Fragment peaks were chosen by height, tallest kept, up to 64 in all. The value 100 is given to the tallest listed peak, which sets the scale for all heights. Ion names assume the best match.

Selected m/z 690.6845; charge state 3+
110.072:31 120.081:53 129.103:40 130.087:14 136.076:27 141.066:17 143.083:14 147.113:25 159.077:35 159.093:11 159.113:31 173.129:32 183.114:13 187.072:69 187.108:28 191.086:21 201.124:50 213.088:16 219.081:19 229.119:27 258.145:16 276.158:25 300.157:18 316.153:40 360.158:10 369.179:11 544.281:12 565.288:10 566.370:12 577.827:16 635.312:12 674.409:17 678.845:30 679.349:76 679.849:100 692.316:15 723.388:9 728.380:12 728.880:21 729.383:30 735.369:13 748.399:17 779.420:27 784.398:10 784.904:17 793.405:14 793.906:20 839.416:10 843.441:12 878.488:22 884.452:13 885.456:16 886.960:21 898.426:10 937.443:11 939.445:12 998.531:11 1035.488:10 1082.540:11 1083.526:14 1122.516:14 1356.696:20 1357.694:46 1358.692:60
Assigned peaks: y1 (147.113) | y2 (276.158) | y7 (884.452) | y11 (1356.696) | y11++ (678.845) | y12++ (728.380) | b2 (187.072) | b3 (300.157) | y1-H2O (129.103) | y1-NH3 (130.087) | y2-H2O (258.145) | y6-H2O (729.383) | y13-NH3++ (784.398) | b4-H2O (369.179) | b8-H2O (793.405) | a2 (159.077) | internal SVE (316.153) | internal PDF (360.158) | internal PDFLHL (723.388) | imm H (110.072) | imm F (120.081) | y13-NH3++ M+1 (784.904)
Candidate sequences:
- GELSVEVPDFLHLDKDEK, 90%
Formula: C92H144N22O32
Calculated monoisotopic mass: 2069.0317 Da
Matched intensity: 36%
Backbone bonds with an ion: 7 of 17
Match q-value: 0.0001
Protein match: Large ribosomal subunit protein uL6m (MRPL6, P32904)
Location: 63-80
Organism: Saccharomyces cerevisiae
Observed mass: 2069.032 Da
Residues whose order the peaks leave open: G1-E2, S4-E6, P8-L11, H12-D16

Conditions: Species of origin: Saccharomyces cerevisiae. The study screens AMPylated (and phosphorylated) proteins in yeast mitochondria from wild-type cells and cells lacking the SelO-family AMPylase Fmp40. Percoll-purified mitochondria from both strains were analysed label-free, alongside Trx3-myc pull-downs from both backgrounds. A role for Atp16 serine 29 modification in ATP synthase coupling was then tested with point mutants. Protein cleavage by trypsin.